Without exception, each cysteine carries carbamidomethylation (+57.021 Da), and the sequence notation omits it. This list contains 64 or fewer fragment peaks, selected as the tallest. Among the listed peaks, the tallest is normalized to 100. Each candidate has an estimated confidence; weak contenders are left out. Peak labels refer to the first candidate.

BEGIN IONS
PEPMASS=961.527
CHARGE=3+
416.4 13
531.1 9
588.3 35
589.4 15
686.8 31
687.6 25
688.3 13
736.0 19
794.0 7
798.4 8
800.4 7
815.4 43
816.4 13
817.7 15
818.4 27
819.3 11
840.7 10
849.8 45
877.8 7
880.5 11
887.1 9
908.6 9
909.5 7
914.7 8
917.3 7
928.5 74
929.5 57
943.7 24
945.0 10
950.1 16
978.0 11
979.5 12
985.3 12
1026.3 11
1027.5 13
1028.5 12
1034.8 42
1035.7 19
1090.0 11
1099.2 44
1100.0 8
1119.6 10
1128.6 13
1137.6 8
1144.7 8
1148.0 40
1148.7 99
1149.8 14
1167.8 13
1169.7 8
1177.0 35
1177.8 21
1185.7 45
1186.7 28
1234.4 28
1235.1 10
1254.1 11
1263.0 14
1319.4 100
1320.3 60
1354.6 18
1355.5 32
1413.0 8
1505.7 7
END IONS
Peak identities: 416.4 (y4); 588.3 (y6); 589.4 (y6 13C); 686.8 (b12++); 736.0 (b13++); 798.4 (y8-NH3); 800.4 (b7-H2O); 815.4 (y8); 816.4 (y8 13C); 818.4 (b7); 819.3 (b7 13C); 840.7 (b15-H2O++); 849.8 (b15++); 877.8 (b16++); 928.5 (y9); 978.0 (b18++); 1027.5 (b9-NH3 or y10); 1034.8 (b19++); 1090.0 (b20-NH3++ or b20-H2O++); 1128.6 (y11); 1148.0 (b21++); 1177.0 (b22++); 1185.7 (y12); 1186.7 (y12 13C); 1234.4 (b23++); 1254.1 (b24-NH3++ or b24-H2O++); 1263.0 (b24++); 1319.4 (b25++); 1354.6 (b26++ or b12-NH3)
Peptide call: KQIEGYVPEVEVVNIGTVLQVGDGIAR
Assignment confidence: firm
Other candidates: none
Calculated mass: 2881.5549 Da
Bonds covered: 12 of 26
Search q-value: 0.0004
From protein: ATP synthase subunit alpha, chloroplastic (atpA, A0A097A024)
Location: 16-42
Neutral mass: 2881.559 Da
Stretches of unproven order: K1-V7, P8-V12, N14-I15, T17-V18, Q20-V21, A26-R27

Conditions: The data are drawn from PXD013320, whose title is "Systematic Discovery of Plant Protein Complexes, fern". The sample is from Ceratopteris richardii. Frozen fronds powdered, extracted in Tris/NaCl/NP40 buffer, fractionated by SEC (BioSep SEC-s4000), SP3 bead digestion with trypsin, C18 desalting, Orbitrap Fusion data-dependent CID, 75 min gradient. The proteins had been digested by trypsin. Instrument: Orbitrap Fusion. Fragment tolerance: 0.5 m/z.